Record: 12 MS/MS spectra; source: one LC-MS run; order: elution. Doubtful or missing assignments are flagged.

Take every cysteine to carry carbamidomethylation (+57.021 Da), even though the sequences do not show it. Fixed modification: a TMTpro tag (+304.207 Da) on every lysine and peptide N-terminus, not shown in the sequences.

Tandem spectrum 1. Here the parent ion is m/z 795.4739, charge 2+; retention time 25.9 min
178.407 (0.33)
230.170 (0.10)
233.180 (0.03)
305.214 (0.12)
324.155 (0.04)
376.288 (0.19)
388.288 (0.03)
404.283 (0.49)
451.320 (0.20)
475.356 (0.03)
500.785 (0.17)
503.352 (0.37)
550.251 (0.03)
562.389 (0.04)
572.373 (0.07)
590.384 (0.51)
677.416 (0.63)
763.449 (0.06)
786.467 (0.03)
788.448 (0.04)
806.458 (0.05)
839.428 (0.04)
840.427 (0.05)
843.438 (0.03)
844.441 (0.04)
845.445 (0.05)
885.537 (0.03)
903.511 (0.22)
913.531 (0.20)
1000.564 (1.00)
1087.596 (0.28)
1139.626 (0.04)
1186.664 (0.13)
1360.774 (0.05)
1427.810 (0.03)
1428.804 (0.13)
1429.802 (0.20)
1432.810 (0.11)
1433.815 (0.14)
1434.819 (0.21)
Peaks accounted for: 305.21 whole tag | 324.16 internal-PPE | 376.29 a1 | 404.28 b1 | 451.32 y1 | 475.36 a2 | 500.79 y6(2+) | 503.35 b2 | 550.25 internal-PPEPE | 562.39 a3 | 572.37 b3-18 | 590.38 b3 | 677.42 y3 | 786.47 p-18(2+) | 788.45 y4-18 | 806.46 y4 | 885.54 a6 | 903.51 y5 | 913.53 b6 | 1000.56 y6 | 1087.60 y7 | 1139.63 b8 | 1186.66 y8
Shortlist:
1) VVSPPEPEK, probability 99%
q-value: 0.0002
Source protein: Cell cycle and apoptosis regulator protein 2 (CCAR2, Q8N163)
Location: 567-575
Precursor neutral mass: 1588.933 Da

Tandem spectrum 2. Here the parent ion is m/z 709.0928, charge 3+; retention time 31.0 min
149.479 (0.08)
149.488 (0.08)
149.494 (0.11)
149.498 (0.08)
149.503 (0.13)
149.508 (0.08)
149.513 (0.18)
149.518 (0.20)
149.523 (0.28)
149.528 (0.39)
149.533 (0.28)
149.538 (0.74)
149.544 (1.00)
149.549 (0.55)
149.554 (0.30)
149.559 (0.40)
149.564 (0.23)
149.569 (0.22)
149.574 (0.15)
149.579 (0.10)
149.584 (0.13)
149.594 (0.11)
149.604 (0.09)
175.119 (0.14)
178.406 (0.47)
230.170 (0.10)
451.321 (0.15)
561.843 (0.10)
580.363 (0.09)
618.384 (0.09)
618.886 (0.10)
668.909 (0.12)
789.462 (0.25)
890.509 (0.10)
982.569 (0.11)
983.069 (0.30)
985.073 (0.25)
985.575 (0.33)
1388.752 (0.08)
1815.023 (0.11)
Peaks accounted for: 175.12 y1 | 561.84 b4(2+) | 618.38 b5(2+) | 618.89 b5(2+) iso1 | 668.91 b6(2+) | 789.46 y7 | 890.51 y8 | 985.58 y9-18 | 1388.75 y12
Shortlist:
1) KQEQLTPGVVYVR, probability 90%
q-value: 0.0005
Source protein: MKI67 FHA domain-interacting nucleolar phosphoprotein (NIFK, Q9BYG3)
Location: 38-50
Precursor neutral mass: 2124.257 Da

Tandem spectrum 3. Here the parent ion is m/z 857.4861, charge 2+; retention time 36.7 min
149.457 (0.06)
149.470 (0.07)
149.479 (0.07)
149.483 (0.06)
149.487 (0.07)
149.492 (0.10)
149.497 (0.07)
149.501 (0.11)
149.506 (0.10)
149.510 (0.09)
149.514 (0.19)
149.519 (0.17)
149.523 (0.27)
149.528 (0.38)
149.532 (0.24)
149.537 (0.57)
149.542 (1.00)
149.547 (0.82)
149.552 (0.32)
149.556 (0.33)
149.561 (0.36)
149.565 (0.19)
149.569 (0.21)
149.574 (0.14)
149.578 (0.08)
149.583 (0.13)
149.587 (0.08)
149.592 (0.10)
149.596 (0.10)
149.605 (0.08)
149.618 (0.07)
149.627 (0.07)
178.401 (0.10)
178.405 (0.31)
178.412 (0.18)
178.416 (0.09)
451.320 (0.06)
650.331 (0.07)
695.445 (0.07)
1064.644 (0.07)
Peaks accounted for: 451.32 y1 | 650.33 b3 | 695.45 y3 | 1064.64 y7
Shortlist:
1) ETDNAAIIMK, probability 90%
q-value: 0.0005
Source protein: Glia maturation factor gamma (GMFG, O60234)
Location: 26-35
Precursor neutral mass: 1712.958 Da

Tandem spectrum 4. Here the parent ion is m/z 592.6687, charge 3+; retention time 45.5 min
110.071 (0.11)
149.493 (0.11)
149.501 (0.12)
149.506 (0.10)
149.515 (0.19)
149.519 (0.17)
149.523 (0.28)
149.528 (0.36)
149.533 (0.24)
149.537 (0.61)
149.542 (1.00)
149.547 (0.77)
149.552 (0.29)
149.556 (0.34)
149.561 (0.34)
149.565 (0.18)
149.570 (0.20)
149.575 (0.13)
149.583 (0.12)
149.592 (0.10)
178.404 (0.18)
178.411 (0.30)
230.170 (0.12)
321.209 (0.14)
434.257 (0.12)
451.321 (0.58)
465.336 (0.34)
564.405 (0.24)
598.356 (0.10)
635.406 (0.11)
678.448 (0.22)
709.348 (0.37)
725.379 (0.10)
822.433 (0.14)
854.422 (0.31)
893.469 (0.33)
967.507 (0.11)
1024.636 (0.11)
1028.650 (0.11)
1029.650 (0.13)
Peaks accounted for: 434.26 b1 | 451.32 y1 | 564.41 y2 | 678.45 y3 | 725.38 b3 | 854.42 b4 | 967.51 b5
Shortlist:
1) EYQELMNIK, probability 99%
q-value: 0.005
Source protein: Keratin, type II cytoskeletal 75 (KRT75, O95678)
Location: 433-441
Precursor neutral mass: 1774.984 Da

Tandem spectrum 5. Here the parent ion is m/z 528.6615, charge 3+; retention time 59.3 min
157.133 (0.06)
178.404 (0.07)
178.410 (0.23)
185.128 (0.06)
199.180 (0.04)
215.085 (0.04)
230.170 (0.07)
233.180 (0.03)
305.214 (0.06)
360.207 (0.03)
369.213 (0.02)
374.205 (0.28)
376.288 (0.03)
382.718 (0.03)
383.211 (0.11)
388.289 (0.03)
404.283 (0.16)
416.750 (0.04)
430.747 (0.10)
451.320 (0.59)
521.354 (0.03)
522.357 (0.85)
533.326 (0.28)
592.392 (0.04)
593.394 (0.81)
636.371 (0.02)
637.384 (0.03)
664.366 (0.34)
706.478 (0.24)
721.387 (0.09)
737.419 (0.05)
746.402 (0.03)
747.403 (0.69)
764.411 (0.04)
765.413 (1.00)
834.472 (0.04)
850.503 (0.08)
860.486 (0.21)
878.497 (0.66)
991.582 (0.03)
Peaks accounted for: 157.13 internal-IA-28 | 185.13 internal-IA | 305.21 whole tag | 376.29 a1 | 404.28 b1 | 451.32 y1 | 522.36 y2 | 533.33 b2 | 593.39 y3 | 636.37 a3 | 664.37 b3 | 706.48 y4 | 737.42 a4 | 747.40 b4-18 | 765.41 b4 | 850.50 a5 | 860.49 b5-18 | 878.50 b5 | 991.58 b6
Shortlist:
1) VEMTIIAAK, probability 99%
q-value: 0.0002
Source protein: DNA-directed RNA polymerase III subunit RPC6 (POLR3F, Q9H1D9)
Location: 248-256
Precursor neutral mass: 1582.963 Da

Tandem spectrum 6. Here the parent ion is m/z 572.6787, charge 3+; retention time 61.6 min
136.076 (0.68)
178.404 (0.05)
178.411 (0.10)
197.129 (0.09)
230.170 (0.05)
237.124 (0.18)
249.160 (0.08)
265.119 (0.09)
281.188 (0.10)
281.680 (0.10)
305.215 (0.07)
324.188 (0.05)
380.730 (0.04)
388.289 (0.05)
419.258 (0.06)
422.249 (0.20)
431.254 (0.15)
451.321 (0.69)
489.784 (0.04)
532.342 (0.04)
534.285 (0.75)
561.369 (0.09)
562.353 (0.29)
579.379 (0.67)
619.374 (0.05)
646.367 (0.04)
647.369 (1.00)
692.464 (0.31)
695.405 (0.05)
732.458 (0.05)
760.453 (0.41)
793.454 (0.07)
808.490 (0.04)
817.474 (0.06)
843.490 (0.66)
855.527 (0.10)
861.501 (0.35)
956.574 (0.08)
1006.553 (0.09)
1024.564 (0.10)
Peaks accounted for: 136.08 Imm-Y | 237.12 internal-TY-28 | 265.12 internal-TY | 281.68 y2-17(2+) | 305.22 whole tag | 419.26 b1 | 451.32 y1 | 534.29 b2 | 561.37 y2-18 | 562.35 y2-17 | 579.38 y2 | 619.37 a3 | 647.37 b3 | 692.46 y3 | 732.46 a4 | 760.45 b4 | 843.49 b5-18 | 855.53 y4 | 861.50 b5 | 956.57 y5 | 1006.55 b6-18 | 1024.56 b6
Shortlist:
1) NDLITYLQK, probability 99%
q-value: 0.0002
Source protein: E3 ubiquitin-protein ligase HECTD1 (HECTD1, Q9ULT8)
Location: 1911-1919
Precursor neutral mass: 1715.014 Da

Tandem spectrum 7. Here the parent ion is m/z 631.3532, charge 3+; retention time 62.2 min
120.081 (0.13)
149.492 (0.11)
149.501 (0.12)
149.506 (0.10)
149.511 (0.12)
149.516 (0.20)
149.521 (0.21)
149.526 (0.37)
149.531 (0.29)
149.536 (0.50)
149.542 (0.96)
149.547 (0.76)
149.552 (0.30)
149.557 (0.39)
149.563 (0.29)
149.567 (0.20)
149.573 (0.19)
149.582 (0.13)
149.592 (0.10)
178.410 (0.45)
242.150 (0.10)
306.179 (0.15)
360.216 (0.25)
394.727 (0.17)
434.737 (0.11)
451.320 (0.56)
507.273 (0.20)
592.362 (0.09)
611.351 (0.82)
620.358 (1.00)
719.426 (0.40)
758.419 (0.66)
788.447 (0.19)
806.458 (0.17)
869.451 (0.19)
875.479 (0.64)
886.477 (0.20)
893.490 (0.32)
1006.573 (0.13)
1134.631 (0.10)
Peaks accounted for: 120.08 Imm-F | 242.15 internal-LQ | 306.18 y2(2+) | 451.32 y1 | 507.27 b2 | 592.36 a3 | 611.35 y2 | 620.36 b3 | 719.43 b4 | 758.42 y3 | 788.45 b5-18 | 806.46 b5 | 869.45 y4-17 | 875.48 b6-18 | 886.48 y4 | 893.49 b6 | 1006.57 b7 | 1134.63 b8
Shortlist:
1) DSLVSSLQFCK, probability 99%
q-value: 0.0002
Source protein: Cleavage and polyadenylation specificity factor subunit 2 (CPSF2, Q9P2I0)
Location: 612-622
Precursor neutral mass: 1891.038 Da

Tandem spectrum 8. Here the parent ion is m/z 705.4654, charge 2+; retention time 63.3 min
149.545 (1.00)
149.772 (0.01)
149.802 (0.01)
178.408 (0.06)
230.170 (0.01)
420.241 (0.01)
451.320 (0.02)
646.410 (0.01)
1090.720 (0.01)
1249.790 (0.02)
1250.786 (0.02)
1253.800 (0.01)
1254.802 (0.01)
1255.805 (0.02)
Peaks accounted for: 420.24 b1 | 451.32 y1 | 646.41 b3
Shortlist:
1) DLLLTVK, probability 75%
2) DIILTVK, probability 15%
I/L variants: identical fragment masses.
Precursor neutral mass: 1408.916 Da

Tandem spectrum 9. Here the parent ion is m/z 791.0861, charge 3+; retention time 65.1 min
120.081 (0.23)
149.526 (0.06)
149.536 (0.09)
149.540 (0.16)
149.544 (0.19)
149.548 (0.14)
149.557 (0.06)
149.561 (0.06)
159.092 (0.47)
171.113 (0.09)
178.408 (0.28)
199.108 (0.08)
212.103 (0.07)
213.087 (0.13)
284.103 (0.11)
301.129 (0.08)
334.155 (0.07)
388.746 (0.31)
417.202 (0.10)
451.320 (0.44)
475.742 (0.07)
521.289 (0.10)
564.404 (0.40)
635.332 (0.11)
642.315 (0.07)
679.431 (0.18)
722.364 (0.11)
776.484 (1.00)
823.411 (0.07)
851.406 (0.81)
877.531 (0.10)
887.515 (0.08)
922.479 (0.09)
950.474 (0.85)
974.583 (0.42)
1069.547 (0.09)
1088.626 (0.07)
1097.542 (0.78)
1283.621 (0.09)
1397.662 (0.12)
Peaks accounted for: 120.08 Imm-F | 159.09 Imm-W | 171.11 internal-PT-28 | 199.11 internal-PT | 212.10 internal-NP | 213.09 internal-PD | 301.13 internal-WN | 334.16 internal-FW | 388.75 y4(2+) | 451.32 y1 | 521.29 b2 | 564.40 y2 | 635.33 b3 | 679.43 y3 | 722.36 b4 | 776.48 y4 | 823.41 a5 | 851.41 b5 | 877.53 y5 | 922.48 a6 | 950.47 b6 | 974.58 y6 | 1069.55 a7 | 1088.63 y7 | 1097.54 b7 | 1283.62 b8 | 1397.66 b9
Shortlist:
1) TDNSEVFWNPTPDIK, probability 99%
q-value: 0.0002
Source protein: Oxysterol-binding protein-related protein 8 (OSBPL8, Q9BZF1)
Location: 650-664
Precursor neutral mass: 2370.236 Da

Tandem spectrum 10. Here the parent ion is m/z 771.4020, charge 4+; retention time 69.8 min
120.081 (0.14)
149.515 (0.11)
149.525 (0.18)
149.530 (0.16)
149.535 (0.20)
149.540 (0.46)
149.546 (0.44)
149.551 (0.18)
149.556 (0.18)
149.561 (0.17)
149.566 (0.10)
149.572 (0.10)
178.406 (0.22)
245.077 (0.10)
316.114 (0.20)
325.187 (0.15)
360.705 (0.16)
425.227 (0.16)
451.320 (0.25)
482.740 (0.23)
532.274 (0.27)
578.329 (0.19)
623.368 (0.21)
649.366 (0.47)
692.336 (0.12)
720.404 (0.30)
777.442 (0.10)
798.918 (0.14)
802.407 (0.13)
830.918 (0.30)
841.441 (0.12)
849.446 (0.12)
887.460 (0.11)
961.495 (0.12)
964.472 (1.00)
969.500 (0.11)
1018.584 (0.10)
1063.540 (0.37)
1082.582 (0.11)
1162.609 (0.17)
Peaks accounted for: 120.08 Imm-F | 245.08 internal-ED | 316.11 internal-AED | 451.32 y1 | 578.33 b2 | 623.37 y3 | 649.37 b3 | 720.40 b4 | 777.44 y5-64 | 798.92 y13-64(2+) | 802.41 y12(2+) | 830.92 y13(2+) | 841.44 y5 | 849.45 b5 | 887.46 y14(2+) | 964.47 b6 | 969.50 y6 | 1018.58 y7-64 | 1063.54 b7 | 1082.58 y7 | 1162.61 b8
Shortlist:
1) CLAAEDVVFIGPDTHAIQAM[Oxidation]GDK, probability 99%
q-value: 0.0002
Source protein: Propionyl-CoA carboxylase alpha chain, mitochondrial (PCCA, P05165)
Location: 155-177
Precursor neutral mass: 3081.579 Da

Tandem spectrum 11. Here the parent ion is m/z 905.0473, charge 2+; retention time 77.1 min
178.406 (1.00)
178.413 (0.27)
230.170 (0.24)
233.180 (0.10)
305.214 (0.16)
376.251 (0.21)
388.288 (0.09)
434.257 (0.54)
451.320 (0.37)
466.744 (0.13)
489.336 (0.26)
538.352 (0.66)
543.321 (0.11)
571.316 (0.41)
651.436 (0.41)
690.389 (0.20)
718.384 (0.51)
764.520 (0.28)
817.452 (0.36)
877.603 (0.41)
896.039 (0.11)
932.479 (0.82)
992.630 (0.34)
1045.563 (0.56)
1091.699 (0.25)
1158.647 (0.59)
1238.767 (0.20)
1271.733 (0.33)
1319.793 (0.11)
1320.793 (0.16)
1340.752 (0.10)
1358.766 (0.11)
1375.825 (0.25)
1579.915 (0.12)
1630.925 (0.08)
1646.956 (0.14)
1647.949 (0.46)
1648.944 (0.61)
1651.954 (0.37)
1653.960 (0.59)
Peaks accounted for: 305.21 whole tag | 434.26 b1 | 451.32 y1 | 466.74 b5(2+) | 538.35 y2 | 571.32 b7-17(2+) | 651.44 y3 | 764.52 y4 | 877.60 y5 | 896.04 p-18(2+) | 932.48 b5 | 1045.56 b6 | 1158.65 b7 | 1271.73 b8 | 1340.75 b9-18 | 1358.77 b9 | 1375.83 y9
Shortlist:
1) ENRMPILISK, probability 95%
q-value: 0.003
Source protein: Beta-2-syntrophin (SNTB2, Q13425)
Location: 135-144
Precursor neutral mass: 1808.080 Da

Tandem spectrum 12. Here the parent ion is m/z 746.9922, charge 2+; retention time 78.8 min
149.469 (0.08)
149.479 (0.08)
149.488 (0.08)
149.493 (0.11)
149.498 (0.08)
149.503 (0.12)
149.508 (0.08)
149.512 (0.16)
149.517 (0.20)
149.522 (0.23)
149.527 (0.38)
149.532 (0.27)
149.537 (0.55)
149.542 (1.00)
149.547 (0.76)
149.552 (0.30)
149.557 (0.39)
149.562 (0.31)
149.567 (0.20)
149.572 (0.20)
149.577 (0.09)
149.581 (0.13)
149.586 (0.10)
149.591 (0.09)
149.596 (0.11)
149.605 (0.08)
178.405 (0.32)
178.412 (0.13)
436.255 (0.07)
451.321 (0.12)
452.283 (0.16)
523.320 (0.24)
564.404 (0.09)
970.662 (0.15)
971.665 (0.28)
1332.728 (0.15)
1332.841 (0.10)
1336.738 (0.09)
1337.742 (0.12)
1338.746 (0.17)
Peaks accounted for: 451.32 y1 | 452.28 b1 | 523.32 b2 | 564.40 y2 | 970.66 y6
Shortlist:
1) FAPPLVIK, probability 90%
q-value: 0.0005
Source protein: Ornithine aminotransferase, mitochondrial (OAT, P04181)
Location: 414-421
Precursor neutral mass: 1491.970 Da

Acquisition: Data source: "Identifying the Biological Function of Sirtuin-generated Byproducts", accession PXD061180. organism=Homo sapiens. The sample: strain: HCT116; material: cell lysate; extract: soluble fraction after 48-58 °C heat gradient; multiplexed treatments: water control, O-acetyl-ADP-ribose, ADP-ribose, nicotinamide, NAD, AMP (1 mM each). The peptides come from proteins digested with trypsin. Spectra were recorded on Orbitrap Fusion Lumos using HCD fragmentation.